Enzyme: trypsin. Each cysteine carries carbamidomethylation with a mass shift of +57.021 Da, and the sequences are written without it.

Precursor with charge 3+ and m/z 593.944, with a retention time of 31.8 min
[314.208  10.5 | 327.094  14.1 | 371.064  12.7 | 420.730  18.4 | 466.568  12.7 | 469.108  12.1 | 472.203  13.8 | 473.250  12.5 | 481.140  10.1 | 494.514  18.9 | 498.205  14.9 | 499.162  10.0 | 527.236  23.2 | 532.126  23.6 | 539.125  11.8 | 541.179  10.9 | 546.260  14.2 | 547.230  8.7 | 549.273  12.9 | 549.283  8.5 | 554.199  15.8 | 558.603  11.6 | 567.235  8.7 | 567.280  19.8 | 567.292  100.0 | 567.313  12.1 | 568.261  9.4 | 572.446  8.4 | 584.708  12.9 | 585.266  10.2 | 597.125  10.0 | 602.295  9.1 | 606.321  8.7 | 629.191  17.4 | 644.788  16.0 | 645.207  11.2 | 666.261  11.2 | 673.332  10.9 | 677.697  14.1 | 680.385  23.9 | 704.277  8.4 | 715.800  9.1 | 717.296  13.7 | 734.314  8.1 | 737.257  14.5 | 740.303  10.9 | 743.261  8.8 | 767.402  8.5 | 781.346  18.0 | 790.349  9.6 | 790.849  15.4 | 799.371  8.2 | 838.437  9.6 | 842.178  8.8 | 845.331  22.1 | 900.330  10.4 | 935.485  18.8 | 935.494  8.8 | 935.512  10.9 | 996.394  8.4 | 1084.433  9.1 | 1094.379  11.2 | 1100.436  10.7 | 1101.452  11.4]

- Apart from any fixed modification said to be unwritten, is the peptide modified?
  Yes; phosphorylation on Y6.

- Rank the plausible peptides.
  {"SILCQY[+79.9663]PASLPDAHK": "99%"}

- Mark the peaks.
  b3 (314.208), int. Y[+79.9663]PAS (499.162), y13+++ (527.236), int. CQY[+79.9663] (532.126), y5-H2O (549.283), y5 (567.292), b5-NH3 (585.266), b5 (602.295), y11-H2O++ (644.788), int. LCQY[+79.9663] (645.207), y6 (680.385), y7 (767.402), y13-H2O++ (781.346), y13++ (790.349), y13++ M+1 (790.849), y8 (838.437), b6 (845.331), y9 (935.494), b8-NH3 (996.394), b9 (1100.436)